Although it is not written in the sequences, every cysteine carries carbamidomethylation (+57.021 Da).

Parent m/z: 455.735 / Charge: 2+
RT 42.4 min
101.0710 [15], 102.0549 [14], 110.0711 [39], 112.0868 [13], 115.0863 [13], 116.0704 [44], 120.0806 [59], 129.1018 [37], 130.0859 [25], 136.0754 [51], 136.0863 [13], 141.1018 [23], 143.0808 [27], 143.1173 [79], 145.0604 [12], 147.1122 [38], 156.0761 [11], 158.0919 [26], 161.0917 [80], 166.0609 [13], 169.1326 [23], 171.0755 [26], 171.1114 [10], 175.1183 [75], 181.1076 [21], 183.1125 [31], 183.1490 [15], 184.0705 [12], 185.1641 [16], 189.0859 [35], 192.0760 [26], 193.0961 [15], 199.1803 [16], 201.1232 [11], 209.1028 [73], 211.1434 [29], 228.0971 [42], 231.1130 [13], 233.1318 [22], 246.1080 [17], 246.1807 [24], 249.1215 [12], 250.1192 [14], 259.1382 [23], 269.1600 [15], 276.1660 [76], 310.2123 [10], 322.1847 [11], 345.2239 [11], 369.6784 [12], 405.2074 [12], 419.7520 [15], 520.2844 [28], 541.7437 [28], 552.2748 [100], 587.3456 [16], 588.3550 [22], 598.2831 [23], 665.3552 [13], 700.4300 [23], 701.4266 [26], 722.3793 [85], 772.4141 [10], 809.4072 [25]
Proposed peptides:
* TSGIFETR	99%
Mods: none | Chemical formula: C39H63N11O14 | Calculated mass: 909.4556 Da | Intensity explained: 40% | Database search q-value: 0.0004 | Protein match: Guanine nucleotide-binding protein subunit alpha (DASC09_032840, A0AAV5QMT7) | Location: 314-321
Labelled peaks: E immonium = 102.0549, R-NH3 immonium = 112.0868, F immonium = 120.0806, y1-NH3+ = 158.0919, a2+ = 161.0917, b2-H2O+ = 171.0755, y1+ = 175.1183, b2+ = 189.0859, b3-H2O+ = 228.0971, b3+ = 246.1080, y2-NH3+ = 259.1382, y2+ = 276.1660, y3+ = 405.2074, y4+ = 552.2748, y5+ = 665.3552, y6+ = 722.3793, y7+ = 809.4072

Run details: The specimen is from Saccharomycopsis capsularis. enzyme=trypsin. The spectra come from Q Exactive, and fragmentation was by HCD.